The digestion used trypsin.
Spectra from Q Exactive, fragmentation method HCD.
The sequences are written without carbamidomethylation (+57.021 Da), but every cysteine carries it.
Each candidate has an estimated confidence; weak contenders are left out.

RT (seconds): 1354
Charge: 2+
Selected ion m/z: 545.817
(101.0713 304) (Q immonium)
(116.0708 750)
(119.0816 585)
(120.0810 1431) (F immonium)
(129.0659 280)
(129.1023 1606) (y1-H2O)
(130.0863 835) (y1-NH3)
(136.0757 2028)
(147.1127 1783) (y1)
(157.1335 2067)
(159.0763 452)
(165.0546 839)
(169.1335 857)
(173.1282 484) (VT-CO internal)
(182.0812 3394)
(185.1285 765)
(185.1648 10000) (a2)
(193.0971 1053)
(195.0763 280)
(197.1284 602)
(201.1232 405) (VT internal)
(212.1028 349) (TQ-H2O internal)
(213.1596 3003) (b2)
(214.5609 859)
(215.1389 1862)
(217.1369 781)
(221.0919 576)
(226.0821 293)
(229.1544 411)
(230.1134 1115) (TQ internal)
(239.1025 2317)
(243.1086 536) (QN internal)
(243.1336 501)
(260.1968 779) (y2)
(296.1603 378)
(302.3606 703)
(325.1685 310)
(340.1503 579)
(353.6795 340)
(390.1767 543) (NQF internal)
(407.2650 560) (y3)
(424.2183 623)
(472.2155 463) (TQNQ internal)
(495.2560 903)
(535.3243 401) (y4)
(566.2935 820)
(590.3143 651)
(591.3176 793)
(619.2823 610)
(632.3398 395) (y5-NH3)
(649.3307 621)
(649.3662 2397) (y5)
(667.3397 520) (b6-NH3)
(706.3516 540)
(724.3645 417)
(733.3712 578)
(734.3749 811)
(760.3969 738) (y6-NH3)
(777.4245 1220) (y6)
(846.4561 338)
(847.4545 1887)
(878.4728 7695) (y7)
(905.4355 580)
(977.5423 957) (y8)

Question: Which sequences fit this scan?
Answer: {"LVTQNQFLK": "99%"}

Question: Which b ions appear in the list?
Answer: b2.

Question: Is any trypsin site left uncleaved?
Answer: None present.